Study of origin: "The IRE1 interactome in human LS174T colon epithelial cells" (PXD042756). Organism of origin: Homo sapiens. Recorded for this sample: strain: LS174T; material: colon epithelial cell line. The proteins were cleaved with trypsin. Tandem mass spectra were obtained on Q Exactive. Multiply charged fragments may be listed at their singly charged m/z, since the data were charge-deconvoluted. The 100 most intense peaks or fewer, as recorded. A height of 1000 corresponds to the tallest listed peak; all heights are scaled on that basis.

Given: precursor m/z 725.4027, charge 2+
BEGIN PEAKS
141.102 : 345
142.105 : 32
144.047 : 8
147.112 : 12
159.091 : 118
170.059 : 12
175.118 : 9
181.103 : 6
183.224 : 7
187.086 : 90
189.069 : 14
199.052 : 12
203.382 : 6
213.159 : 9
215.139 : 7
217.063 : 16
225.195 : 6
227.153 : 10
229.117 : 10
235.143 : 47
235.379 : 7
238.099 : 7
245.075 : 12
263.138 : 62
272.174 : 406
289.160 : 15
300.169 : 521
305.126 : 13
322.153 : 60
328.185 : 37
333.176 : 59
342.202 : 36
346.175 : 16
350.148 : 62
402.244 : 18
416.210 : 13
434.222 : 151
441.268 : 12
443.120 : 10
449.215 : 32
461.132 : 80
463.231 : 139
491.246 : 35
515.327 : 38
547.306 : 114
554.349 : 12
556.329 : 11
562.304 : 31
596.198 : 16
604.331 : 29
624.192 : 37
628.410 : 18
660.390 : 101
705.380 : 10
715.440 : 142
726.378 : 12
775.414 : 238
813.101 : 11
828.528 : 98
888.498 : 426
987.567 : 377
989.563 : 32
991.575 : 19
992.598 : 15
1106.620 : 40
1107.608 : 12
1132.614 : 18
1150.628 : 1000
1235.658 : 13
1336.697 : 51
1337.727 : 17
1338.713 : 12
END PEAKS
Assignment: IWYVIDLLTGEK, probability 99%
Molecular formula: C70H108N14O19
Intensity explained: 76%
Bond coverage: 10 of 11
Species: Homo sapiens
Measured neutral mass: 1448.791 Da
Specificity: one end was not made by the enzyme
Fragment assignments: y1 (147.112); Imm-W (159.091); int VI (213.159); int LT (215.139); int ID (229.117); int YV-CO (235.143); int YV (263.138); a2 (272.174); b2 (300.169); int WY-CO (322.153); int VID (328.185); y3 (333.176); int IDL (342.202); int WY (350.148); y4-H2O (416.210); y4 (434.222); int VIDL (441.268); int WYV (449.215); b3 (463.231); int YVID (491.246); y5 (547.306); b4 (562.304); y6 (660.390); y7 (775.414); y8 (888.498); y9 (987.567); y10-H2O (1132.614); y10 (1150.628); y11 (1336.697)